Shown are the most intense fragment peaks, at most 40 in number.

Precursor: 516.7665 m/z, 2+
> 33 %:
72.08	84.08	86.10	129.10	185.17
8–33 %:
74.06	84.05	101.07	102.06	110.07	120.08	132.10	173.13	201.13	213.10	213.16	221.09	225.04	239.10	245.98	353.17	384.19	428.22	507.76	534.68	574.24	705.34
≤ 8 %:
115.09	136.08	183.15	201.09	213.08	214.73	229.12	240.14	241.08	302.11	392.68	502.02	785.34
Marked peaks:
mz,ion
72.08,Imm-V
86.10,Imm-L/I
185.17,a2
132.10,y1
705.34,y6
110.07,Imm-H
213.16,b2
353.17,y6++
507.76,parent-H2O++
384.19,y3
574.24,PSHHD internal
229.12,y2-H2O
Interpretation: VLDPSHHDI (prob. 98%)
Modified residues: none
Elemental formula: C45H69N13O15
Theoretical neutral mass: 1031.5036 Da
Matched intensity: 47%
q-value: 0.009
Organism: Homo sapiens
Neutral mass: 1031.518 Da

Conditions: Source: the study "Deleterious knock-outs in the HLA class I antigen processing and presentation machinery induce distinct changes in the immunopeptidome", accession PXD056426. The sample is from Homo sapiens. HLA-I complexes immunoprecipitated with cross-linked W6/32 antibody from 10^8 cells, C18 desalting, iRT spike-in; Easy-nLC 1200 with 450 mm C18 column, 120 min gradient, Q Exactive HF-X, DDA Top20 and DIA. Sample details: strain: HAP1; material: cultured cells; extract: HLA class I immunopeptides (W6/32 immunoprecipitation). Prep note: protease digestion skipped. Precursor fragmentation: HCD.